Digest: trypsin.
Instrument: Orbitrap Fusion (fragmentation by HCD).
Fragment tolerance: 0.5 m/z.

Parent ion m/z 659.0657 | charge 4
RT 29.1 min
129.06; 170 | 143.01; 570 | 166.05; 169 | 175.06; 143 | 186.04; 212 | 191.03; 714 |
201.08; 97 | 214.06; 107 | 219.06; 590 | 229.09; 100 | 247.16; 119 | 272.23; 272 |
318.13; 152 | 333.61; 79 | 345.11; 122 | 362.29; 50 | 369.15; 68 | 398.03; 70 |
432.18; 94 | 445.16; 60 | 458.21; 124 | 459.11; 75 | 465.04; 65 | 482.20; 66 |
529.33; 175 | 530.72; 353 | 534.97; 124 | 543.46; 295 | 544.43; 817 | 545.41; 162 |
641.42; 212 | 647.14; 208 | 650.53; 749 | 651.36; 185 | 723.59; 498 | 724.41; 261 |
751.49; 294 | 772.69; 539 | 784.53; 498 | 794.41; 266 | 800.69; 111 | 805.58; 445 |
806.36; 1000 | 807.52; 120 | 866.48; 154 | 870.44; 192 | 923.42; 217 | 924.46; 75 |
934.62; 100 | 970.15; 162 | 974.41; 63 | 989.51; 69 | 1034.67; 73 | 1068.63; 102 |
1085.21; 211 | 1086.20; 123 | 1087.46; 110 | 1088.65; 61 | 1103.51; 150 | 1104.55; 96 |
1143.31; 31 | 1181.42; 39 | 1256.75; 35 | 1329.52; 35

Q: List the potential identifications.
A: SMVM(ox)TEAQKESTAYHEAGHAIIGR
P(correct): 0.99

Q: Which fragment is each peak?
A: {"175.06": "y_1", "191.03": "a_2", "201.08": "b_2-H2O", "214.06": "y_2-H2O", "219.06": "b_2", "318.13": "b_3", "333.61": "y_6(2+)", "345.11": "y_3", "362.29": "y_7(2+)", "432.18": "y_12(3+)", "458.21": "y_4", "465.04": "b_4", "529.33": "y_5", "530.72": "y_10(2+)", "723.59": "y_7 or y_20(3+)", "772.69": "y_21(3+)", "794.41": "y_8", "806.36": "y_15(2+)", "870.44": "y_16(2+)", "923.42": "y_9", "924.46": "y_9 isotope", "934.62": "y_17(2+)", "970.15": "y_18(2+)", "1034.67": "y_19(2+)", "1085.21": "y_20(2+)"}

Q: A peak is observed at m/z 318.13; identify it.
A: The signal at m/z 318.13 corresponds to b_3, namely the first 3 residues (SMV), charge 1+.

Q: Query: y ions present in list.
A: y1, y3, y4, y5, y6, y7, y8, y9, y10, y12, y15, y16, y17, y18, y19, y20 and y21.

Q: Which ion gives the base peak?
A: The ion at m/z 806.36 is y_15(2+), corresponding to the last 15 residues (ESTAYHEAGHAIIGR), charge 2+.

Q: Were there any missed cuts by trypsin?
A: After K9; 1 in total.